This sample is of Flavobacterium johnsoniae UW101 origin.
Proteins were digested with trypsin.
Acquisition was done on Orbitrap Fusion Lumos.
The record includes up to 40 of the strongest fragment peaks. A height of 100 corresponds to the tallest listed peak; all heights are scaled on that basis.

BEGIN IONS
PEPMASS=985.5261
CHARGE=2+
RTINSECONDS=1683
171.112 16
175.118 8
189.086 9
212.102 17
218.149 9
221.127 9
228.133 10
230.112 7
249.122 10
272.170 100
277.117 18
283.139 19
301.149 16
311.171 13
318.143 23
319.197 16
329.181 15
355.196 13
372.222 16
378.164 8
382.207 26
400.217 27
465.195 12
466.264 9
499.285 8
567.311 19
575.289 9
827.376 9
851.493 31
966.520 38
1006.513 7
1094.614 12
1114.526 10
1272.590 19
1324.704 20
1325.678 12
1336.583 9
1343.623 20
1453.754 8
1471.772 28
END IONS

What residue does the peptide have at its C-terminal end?
Lysine (K)

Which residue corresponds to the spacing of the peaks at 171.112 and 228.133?
The peaks are 57.021 apart, matching glycine (G) with residue mass 57.021.

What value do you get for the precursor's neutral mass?
Using (m/z − 1.00728) × 2, the mass is 1969.038 Da.

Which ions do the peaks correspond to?
171.112: b2; 212.102: internal AGT-H2O; 218.149: y2; 221.127: internal FT-CO; 228.133: b3; 230.112: internal AGT; 249.122: internal FT; 301.149: internal KN(+0.98)G; 311.171: b4-H2O; 319.197: y3; 329.181: b4; 372.222: a5; 378.164: internal FTE; 382.207: b5-H2O; 400.217: b5; 466.264: y4; 499.285: b6; 567.311: y5; 851.493: y8; 966.520: y9; 1094.614: y10; 1324.704: y12; 1453.754: y13-H2O; 1471.772: y13

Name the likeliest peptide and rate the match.
VAGTAVFTEKN(+0.98)GKVTFTAK
Match confidence: 98%

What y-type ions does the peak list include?
y2, y3, y4, y5, y8, y9, y10, y12 and y13.